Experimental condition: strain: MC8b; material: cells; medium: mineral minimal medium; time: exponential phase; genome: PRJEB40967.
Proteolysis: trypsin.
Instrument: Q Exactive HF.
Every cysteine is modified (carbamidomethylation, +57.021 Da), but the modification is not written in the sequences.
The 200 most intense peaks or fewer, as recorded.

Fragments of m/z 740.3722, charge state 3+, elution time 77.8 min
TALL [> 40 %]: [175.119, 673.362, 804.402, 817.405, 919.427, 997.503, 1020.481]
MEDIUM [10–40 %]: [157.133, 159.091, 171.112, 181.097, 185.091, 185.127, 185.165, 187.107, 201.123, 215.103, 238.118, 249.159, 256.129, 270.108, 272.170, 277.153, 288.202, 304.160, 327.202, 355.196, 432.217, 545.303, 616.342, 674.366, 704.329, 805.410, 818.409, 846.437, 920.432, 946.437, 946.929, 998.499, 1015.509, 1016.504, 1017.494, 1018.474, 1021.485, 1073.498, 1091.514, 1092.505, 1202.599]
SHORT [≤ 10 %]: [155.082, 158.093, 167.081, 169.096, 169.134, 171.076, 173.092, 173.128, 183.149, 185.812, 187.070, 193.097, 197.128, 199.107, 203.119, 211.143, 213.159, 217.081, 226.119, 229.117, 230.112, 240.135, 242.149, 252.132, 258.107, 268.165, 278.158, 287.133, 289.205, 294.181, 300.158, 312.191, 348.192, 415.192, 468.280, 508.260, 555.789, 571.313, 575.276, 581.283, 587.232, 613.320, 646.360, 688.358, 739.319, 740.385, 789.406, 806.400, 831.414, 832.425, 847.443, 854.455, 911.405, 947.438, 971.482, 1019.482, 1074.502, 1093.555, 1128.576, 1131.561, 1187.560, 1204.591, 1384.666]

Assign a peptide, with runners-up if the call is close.
IPSAVGYQ[Deamidated]PTLATDMGALQER
Certainty: confident, 98%

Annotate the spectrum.
155.082,AT-H2O internal
157.133,LA-CO internal
158.093,y1-NH3
167.081,PS-H2O internal
171.112,AV internal
173.092,AT internal
175.119,y1
181.097,PT-H2O internal
183.149,a2
185.091,PS internal
185.127,LA internal
199.107,PT internal
211.143,b2
217.081,TD internal
230.112,QE-CO internal
238.118,PSA-H2O internal
242.149,LQ internal
256.129,PSA internal
258.107,QE internal
287.133,y2-NH3
294.181,PTL-H2O internal
300.158,y5-NH3++
304.160,y2
312.191,PTL internal
355.196,PSAV internal
415.192,y3-NH3
432.217,y3
468.280,b5
545.303,y4
616.342,y5
673.362,y6
674.366,y6 M+1
688.358,b7
804.402,y7
805.410,y7 M+1
817.405,b8
818.409,b8 M+1
919.427,y8
920.432,y8 M+1
997.503,b10-H2O
998.499,b10-H2O M+1
1015.509,b10
1016.504,b10 M+1
1020.481,y9
1021.485,y9 M+1
1073.498,y10-H2O
1074.502,y10-H2O M+1
1091.514,y10
1128.576,b11
1187.560,y11-NH3
1204.591,y11
1384.666,y13-H2O

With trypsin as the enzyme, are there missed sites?
Missed cleavages: none.

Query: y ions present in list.
y1, y2, y3, y4, y5, y6, y7, y8, y9, y10 and y11.